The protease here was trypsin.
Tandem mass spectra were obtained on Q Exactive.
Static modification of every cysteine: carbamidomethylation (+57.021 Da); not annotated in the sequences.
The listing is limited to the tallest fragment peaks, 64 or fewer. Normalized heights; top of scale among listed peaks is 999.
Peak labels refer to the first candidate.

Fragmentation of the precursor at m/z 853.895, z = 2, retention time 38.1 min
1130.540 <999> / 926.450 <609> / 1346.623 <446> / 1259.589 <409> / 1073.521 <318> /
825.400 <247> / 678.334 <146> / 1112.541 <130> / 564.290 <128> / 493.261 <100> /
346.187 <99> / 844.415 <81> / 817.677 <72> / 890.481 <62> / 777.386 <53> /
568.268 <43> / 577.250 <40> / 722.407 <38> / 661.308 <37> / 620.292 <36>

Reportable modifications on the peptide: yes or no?
Modifications to report: none.

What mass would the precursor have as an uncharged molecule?
It is 1705.775 Da, since (m/z − 1.00728) × 2 gives that value.

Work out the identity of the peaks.
1130.540 is y_10, 926.450 is y_8, 1346.623 is y_12, 1259.589 is y_11, 1073.521 is y_9, 825.400 is y_7, 678.334 is y_6, 1112.541 is y_10-H2O, 564.290 is y_5, 493.261 is y_4, 346.187 is y_3, 577.250 is b_6, 661.308 is y_6-NH3

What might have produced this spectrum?
VSSSSEGFTFNAFGNR
Reliability: very high